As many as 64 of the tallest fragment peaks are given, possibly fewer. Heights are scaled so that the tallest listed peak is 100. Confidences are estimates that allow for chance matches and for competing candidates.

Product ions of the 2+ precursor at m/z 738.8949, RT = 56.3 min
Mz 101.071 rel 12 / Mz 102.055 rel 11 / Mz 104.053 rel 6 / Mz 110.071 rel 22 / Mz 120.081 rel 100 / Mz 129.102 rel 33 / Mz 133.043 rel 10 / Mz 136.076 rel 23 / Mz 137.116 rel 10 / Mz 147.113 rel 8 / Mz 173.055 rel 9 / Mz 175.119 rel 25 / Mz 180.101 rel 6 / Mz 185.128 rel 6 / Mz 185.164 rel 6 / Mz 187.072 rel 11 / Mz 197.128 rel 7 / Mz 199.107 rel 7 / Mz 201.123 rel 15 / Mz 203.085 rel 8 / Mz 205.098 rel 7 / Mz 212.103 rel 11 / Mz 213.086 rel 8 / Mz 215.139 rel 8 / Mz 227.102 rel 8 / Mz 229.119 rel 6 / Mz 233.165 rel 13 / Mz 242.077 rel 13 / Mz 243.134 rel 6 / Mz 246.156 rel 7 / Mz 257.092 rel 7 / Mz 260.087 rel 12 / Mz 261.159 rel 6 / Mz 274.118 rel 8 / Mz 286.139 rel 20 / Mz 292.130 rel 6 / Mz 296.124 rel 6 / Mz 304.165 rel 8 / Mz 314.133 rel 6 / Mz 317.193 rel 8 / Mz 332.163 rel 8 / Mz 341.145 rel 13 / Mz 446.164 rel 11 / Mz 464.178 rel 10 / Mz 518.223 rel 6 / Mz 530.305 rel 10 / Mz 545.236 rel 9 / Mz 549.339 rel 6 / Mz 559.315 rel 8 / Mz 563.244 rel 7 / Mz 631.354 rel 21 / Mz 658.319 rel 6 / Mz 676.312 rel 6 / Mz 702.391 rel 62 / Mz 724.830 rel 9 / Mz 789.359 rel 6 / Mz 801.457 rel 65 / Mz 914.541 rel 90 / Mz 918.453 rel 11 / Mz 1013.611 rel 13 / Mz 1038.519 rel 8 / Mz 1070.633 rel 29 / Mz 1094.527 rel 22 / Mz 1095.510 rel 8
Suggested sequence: N(deam)GSFGVLVATNVAAR (99%)
Share of listed intensity explained: 56% | Backbone bonds with an ion: 12 of 14 | Source protein: Nucleolar RNA helicase 2 (DDX21, Q9NR30) | Residues: 485-499 | Measured neutral mass: 1475.775 Da | Stretches of unproven order: N1-G2, N11-V12
Fragment ions: immonium F 120.081, b2 173.055, y1 175.119, internal-FG 205.098, b3-H2O 242.077, y2 246.156, b3 260.087, internal-GSF-H2O 274.118, internal-GSF 292.130, internal-FGV 304.165, y3 317.193, b5-H2O 446.164, b5 464.178, y5 530.305, b6-H2O 545.236, b6 563.244, y6 631.354, b7-H2O 658.319, y7 702.391, y8 801.457, y9 914.541, y10 1013.611, y11 1070.633

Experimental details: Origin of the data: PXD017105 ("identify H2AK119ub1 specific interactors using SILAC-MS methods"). Material from Homo sapiens was analysed. Recorded for this sample: strain: HEK293T; material: nuclear extract pull-down; extract: mononucleosome pull-down, in-gel digest; bait: H2AK119ub1 mononucleosome and unmodified H2A mononucleosome mixed. For digestion, trypsin was used. Fragment spectra were generated by HCD and measured on Q Exactive.